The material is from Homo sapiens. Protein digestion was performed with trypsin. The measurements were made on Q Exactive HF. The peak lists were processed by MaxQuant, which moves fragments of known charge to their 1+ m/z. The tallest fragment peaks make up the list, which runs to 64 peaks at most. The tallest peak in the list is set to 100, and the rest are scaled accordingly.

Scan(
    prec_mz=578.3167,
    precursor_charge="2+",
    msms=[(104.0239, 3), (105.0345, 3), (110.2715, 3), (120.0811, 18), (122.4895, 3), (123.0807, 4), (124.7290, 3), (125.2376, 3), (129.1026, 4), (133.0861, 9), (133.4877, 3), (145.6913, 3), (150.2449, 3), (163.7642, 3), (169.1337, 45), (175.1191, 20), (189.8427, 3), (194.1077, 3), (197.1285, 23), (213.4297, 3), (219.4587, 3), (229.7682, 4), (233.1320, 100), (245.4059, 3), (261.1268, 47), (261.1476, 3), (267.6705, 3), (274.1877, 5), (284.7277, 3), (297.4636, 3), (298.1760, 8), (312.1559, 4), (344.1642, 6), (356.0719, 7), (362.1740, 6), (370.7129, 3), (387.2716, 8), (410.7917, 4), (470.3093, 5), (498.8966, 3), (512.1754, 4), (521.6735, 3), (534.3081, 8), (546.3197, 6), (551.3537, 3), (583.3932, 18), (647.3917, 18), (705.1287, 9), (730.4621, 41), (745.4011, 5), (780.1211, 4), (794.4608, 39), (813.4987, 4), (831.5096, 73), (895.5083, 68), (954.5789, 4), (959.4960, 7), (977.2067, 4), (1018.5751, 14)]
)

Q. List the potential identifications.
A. M[Oxidation]LTFLM[Oxidation]LVR
Posterior probability: 0.99

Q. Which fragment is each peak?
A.
120.08 immonium F
175.12 y1
197.13 b2-CH4SO
233.13 a2
261.13 b2
274.19 y2
298.18 b3-CH4SO
344.16 b3-H2O
362.17 b3
387.27 y3
470.31 y4-CH4SO
534.31 y4
546.32 precursor-CH4SO++
583.39 y5-CH4SO
647.39 y5
730.46 y6-CH4SO
794.46 y6
831.51 y7-CH4SO
895.51 y7